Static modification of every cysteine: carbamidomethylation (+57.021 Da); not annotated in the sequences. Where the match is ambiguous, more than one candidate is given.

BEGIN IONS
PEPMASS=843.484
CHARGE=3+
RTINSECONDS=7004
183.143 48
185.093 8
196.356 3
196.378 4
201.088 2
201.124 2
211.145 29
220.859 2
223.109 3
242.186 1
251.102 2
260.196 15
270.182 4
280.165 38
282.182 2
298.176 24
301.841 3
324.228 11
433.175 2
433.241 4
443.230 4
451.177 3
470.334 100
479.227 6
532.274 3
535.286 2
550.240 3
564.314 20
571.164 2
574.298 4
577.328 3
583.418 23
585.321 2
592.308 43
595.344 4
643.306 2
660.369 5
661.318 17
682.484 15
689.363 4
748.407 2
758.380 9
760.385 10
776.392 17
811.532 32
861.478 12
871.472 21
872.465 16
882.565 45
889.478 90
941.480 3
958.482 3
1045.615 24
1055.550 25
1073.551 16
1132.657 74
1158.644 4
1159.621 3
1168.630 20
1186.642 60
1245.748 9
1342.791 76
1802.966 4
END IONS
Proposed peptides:
- GPVD[Dehydrated]GAIPSIPSIPISYAEVLPILK [0.80]
Measured neutral mass: 2527.430 Da
Annotated peaks: 260.196 is y2, 470.334 is y4, 583.418 is y5, 682.484 is y6, 811.532 is y7, 882.565 is y8, 1045.615 is y9, 1132.657 is y10, 1245.748 is y11, 1342.791 is y12, 479.227 is b6, 592.308 is b7, 689.363 is b8, 776.392 is b9, 889.478 is b10, 1073.551 is b12, 1186.642 is b13, 242.186 is y2-H2O, 574.298 is b7-H2O, 758.380 is b9-H2O, 871.472 is b10-H2O, 1055.550 is b12-H2O, 1168.630 is b13-H2O, 564.314 is a7, 861.478 is a10, 1158.644 is a13, 185.093 is int. PS, 201.088 is int. AE, 201.124 is int. SI, 211.145 is int. IP, 223.109 is int. SY-CO, 251.102 is int. SY, 280.165 is int. IPS-H2O, 282.182 is int. AIP, 298.176 is int. IPS, 324.228 is int. IPI, 532.274 is int. PISYA, 535.286 is int. PVD[Dehydrated]GAI, 595.344 is int. PSIPSI, 661.318 is int. PISYAE

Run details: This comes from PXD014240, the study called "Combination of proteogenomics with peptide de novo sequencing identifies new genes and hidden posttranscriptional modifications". Material from Sordaria macrospora was analysed. Sample details: strain: R19027 (wild type); genotype: wild type; genome: PRJNA391581; material: mycelium; time: 7 days; medium: BMM liquid medium; method: trypsin digestion, pH 8. Peptides were generated by digestion with trypsin.